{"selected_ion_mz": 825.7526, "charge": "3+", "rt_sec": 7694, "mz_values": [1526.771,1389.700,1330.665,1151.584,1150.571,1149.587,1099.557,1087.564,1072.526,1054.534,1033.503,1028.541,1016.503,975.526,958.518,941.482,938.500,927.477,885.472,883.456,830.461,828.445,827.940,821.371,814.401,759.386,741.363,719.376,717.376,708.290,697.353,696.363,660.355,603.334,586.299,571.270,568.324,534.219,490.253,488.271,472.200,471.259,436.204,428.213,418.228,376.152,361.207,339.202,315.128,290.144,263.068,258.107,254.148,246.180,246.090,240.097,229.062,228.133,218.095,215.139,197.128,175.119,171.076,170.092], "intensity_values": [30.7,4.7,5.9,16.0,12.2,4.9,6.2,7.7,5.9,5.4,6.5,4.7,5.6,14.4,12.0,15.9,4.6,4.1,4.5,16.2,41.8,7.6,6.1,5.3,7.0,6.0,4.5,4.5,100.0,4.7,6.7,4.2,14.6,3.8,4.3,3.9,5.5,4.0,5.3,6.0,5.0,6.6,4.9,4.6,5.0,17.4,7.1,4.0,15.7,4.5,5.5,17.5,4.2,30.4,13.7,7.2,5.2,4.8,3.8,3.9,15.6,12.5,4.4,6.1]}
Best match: SSTGLM[Oxidation]DIKPVGWEQIGGLEDVK - secure
Chemical formula: C108H175N27O37S | Monoisotopic mass: 2474.2363 Da | Mass error: -0.1 ppm | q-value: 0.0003 | Protein match: ATPase family gene 2 protein homolog B (Afg2b, A0A7N9VSG0) | Position in protein: 446-468 | Protein's organism: Mus musculus | Order not fixed by the main ion series: S1-D7, P10-V11, G12-W13, V22-K23
Peaks accounted for:
197.128  internal-PV
228.133  internal-IGG
246.180  y2
254.148  internal-PVG
258.107  b3-H2O
263.068  internal-M[Oxidation]D
315.128  b4-H2O
361.207  y3
376.152  internal-LM[Oxidation]D
428.213  b5-H2O
490.253  y4
586.299  y5-NH3
603.334  y5
660.355  y6
708.290  b7
717.376  y7
814.401  b15-H2O++
821.371  b8
827.940  y15++
828.445  y15++ 13C
830.461  y8
885.472  b9-CH4SO
941.482  y9-NH3
958.518  y9
1087.564  y10
1330.665  y12
1526.771  y14

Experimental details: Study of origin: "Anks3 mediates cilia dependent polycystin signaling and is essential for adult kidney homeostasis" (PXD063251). Species: Mus musculus. Conditions of this sample: strain: Pkd1 flox/flox; Pax8rtTA; TetOCre; material: primary kidney cell culture; extract: anti-Anks3 immunoprecipitate, 75 kDa gel band. The protease used was trypsin. Instrument = Q Exactive Plus.